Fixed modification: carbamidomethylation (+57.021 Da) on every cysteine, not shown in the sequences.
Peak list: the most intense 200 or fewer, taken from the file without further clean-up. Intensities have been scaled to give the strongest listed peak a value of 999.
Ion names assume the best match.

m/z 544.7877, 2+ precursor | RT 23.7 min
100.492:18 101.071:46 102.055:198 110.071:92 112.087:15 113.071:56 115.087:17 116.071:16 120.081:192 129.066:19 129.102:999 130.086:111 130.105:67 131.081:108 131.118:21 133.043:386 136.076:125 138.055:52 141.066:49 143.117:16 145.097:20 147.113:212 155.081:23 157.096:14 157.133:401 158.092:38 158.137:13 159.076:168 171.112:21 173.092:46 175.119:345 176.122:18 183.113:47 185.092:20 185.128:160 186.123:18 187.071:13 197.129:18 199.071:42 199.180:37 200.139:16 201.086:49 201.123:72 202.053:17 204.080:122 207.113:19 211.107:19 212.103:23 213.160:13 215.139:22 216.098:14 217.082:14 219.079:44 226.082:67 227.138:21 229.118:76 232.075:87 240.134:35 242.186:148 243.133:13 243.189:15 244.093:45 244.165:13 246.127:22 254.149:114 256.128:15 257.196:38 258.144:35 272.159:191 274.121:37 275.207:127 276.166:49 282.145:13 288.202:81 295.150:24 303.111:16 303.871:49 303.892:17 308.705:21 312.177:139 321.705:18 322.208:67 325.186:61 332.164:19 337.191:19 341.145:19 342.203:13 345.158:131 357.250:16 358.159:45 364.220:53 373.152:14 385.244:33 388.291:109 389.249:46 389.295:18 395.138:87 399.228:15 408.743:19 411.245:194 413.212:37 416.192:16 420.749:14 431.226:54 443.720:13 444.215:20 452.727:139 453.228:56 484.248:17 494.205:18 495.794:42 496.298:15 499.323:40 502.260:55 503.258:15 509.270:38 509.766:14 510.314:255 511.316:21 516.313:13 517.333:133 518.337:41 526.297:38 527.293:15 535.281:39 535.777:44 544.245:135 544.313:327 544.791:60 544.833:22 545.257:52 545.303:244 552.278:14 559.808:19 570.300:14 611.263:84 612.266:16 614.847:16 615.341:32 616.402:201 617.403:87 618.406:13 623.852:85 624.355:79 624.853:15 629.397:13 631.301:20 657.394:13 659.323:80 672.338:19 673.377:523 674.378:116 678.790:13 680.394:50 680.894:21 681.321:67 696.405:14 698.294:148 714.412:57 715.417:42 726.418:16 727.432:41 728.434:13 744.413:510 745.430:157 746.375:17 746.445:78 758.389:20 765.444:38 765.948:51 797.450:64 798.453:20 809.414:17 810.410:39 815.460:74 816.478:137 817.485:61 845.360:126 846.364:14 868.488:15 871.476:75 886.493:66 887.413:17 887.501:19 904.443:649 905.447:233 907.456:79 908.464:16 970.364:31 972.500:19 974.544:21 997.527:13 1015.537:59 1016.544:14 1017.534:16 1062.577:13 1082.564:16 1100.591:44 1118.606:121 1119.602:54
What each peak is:
mz,ion
175.119,y1 +R
312.177,y2 +H
411.245,y3 +V
510.314,y4 +V
673.377,y5 +Y
337.191,y5++
744.413,y6 +A
904.443,y7 +C
452.727,y7++
1017.534,y8 +L
509.270,y8++
185.128,b2 +AL
345.158,b3 +C
416.192,b4 +A
158.092,y1-NH3
295.150,y2-NH3
887.413,y7-NH3
444.215,y7-NH3++
157.133,a2
535.777,precursor-H2O++
395.138,internal CAY
494.205,internal CAYV
110.071,Imm-H
112.087,Imm-R-NH3
133.043,Imm-C(cam)
136.076,Imm-Y
158.137,a2 iso1
176.122,y1 iso1
453.228,y7++ iso1
511.316,y4 iso1
674.378,y5 iso1
905.447,y7 iso1
Top hit: ALCAYVVHR
Assignment confidence: 99%
PTMs: only the fixed ones
Molecular formula: C48H77N15O12S
Theoretical neutral mass: 1087.5597 Da
Precursor error: +1.1 ppm
Share of listed intensity explained: 34%
Cleavages seen: 8 of 8
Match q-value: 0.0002
From protein: EMILIN-3 (EMILIN3, Q9NT22)
Species: Homo sapiens
Stretches of unproven order: none
Probable second peptide in the scan: TGLIKGSGTAEVELKK (3+, m/z 544.32): y1 147.113, b2 159.076, b3 272.159, y2 275.207, b4 385.244, y3 388.291, y4 517.333, y5 616.402, b7 657.394, b8 714.412, b9 815.460, y7 816.478, b10 886.493, y9 974.544, b11 1015.537, y11 1118.606

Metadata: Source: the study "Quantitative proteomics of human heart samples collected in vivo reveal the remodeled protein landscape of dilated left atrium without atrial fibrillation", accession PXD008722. Taxonomy: Homo sapiens. The sample: material: right atrium biopsy; clinical group: mitral valve regurgitation; fraction: 9. The digest was prepared with trypsin. MS instrument: Q Exactive | fragmentation: HCD.